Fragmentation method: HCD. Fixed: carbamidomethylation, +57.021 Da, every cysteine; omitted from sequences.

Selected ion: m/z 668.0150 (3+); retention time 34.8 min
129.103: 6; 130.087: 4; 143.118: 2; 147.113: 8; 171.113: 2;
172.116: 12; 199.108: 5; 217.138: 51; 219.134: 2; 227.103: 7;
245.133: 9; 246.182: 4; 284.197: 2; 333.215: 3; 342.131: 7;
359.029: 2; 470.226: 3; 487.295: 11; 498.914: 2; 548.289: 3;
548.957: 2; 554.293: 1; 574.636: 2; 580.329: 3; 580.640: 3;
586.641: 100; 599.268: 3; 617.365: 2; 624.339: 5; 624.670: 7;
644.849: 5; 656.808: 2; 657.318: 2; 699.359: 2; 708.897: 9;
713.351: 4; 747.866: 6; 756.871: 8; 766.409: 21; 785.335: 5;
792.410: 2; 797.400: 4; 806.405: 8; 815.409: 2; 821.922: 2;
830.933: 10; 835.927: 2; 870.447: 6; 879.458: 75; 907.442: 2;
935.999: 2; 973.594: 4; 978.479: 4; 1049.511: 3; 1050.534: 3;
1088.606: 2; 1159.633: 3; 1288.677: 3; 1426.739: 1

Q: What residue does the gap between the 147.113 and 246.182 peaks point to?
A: Here the gap is 99.069, a match for valine (V) with its residue mass of 99.068.

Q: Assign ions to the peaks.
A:
m/z 129.10: y1-H2O
m/z 130.09: y1-NH3
m/z 147.11: y1
m/z 199.11: int. PE-CO
m/z 217.14: a2
m/z 227.10: int. PE
m/z 245.13: b2
m/z 246.18: y2
m/z 333.22: y3
m/z 342.13: int. PED
m/z 470.23: int. PEDK
m/z 487.30: y9^2
m/z 554.29: y15^3
m/z 580.33: y11^2
m/z 586.64: y16^3
m/z 599.27: int. PEDKE
m/z 617.37: y6
m/z 624.34: y17^3
m/z 624.67: y17^3 iso1
m/z 644.85: y12^2
m/z 708.90: y13^2
m/z 766.41: y14^2
m/z 821.92: y15-H2O^2
m/z 830.93: y15^2
m/z 870.45: y16-H2O^2
m/z 879.46: y16^2
m/z 936.00: y17^2
m/z 1088.61: y10

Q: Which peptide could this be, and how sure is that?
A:
  MLPEDKEADSLRGNISVK (confident)